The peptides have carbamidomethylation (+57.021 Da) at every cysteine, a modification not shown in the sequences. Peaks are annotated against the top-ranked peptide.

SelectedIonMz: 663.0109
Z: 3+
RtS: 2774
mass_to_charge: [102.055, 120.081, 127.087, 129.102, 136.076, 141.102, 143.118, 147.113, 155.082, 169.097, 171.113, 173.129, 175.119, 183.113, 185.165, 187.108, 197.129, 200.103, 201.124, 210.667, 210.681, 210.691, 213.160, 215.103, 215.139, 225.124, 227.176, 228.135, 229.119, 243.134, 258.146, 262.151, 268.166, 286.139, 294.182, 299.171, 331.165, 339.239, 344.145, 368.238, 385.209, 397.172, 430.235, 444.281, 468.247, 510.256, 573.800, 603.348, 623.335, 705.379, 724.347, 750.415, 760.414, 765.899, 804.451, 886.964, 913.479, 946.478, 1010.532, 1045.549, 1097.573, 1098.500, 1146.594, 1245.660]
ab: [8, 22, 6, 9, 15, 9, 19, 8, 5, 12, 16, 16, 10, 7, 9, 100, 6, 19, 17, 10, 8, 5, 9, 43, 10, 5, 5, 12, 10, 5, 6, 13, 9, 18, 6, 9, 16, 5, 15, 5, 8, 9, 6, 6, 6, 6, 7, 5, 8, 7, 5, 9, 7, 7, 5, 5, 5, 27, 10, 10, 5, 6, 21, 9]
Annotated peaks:
  102.06 Imm-E
  129.10 y1-H2O
  147.11 y1
  187.11 a2
  215.10 b2
  258.15 internal TVG
  286.14 internal LGD
  344.15 b3
  385.21 internal GDIV
  444.28 y4
  573.80 y10 2+
  623.34 y11 2+
  724.35 b7-H2O
  760.41 y6
  765.90 y14 2+
  886.96 y16 2+
  946.48 y8
  1045.55 y9
  1146.59 y10
  1245.66 y11
Putative peptide: DVELGDIVTVGECRPLSK
Match confidence: near certain
Modifications: only the fixed ones
Formula: C84H143N23O30S
Precursor error: +0.8 ppm
Matched intensity: 44%
Bonds covered: 10 of 17
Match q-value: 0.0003
Stretches of unproven order: D1-V2, G5-I7, G11-E12, C13-R14, P15-S17

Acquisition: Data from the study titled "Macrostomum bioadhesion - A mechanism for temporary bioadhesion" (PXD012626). Organism: Macrostomum lignano. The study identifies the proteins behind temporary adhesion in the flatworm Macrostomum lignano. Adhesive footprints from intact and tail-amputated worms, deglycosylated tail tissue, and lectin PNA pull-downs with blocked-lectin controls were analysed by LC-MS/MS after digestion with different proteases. The digesting enzyme was trypsin. Instrument: Q Exactive (fragmentation by HCD).